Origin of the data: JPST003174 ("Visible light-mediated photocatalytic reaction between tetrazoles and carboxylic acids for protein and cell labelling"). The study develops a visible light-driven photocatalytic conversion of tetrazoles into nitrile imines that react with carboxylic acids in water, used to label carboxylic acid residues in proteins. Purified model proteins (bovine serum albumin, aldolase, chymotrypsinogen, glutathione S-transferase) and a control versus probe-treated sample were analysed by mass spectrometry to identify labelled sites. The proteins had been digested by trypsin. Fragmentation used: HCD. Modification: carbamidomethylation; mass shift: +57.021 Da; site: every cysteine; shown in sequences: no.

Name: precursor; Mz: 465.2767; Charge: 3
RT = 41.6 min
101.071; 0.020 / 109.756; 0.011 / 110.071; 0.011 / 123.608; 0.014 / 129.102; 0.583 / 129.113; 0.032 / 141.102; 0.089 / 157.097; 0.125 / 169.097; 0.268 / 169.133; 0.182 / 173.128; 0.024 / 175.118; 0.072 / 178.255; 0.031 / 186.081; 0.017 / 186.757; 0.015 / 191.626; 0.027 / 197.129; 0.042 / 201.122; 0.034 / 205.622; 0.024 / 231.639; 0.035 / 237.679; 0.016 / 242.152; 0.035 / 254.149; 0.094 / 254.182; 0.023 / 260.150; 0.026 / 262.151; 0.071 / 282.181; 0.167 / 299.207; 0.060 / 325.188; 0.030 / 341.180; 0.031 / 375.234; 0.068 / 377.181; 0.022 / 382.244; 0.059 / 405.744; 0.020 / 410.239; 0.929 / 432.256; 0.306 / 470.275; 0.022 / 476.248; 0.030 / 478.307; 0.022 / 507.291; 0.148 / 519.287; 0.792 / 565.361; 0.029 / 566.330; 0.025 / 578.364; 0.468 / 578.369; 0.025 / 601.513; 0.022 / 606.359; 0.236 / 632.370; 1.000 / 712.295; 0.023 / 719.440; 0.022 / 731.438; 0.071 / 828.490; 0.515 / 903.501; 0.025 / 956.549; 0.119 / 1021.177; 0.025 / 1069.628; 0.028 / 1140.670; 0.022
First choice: GVPAIQPVLSGLSR
Certainty: 99%
PTMs: none
Elemental formula: C62H108N18O18
Calculated mass: 1392.8089 Da
Precursor error: -0.4 ppm
Intensity explained: 85%
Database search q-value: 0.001
Neutral mass: 1392.808 Da
Marked peaks: y6+ 632.370, int PAIQ 410.239, y5+ 519.287, a2+ 129.102, y8+ 828.490, y4+ 432.256, int PA 169.097, int PAIQPV 606.359, int VP-CO 169.133, int PAI 282.181, int PAIQP 507.291, b2+ 157.097, y9+ 956.549, b3+ 254.149, int PA-CO 141.102, y1+ 175.118, y2+ 262.151, y7+ 731.438, y3+ 375.234, int VP 197.129, int IQ 242.152, int LS 201.122, immonium R 129.113, b4+ 325.188, y10+ 1069.628, y5++ 260.150, b6+ 566.330, int LS-CO 173.128, y11+ 1140.670, y8-H2O++ 405.744, immonium Q 101.071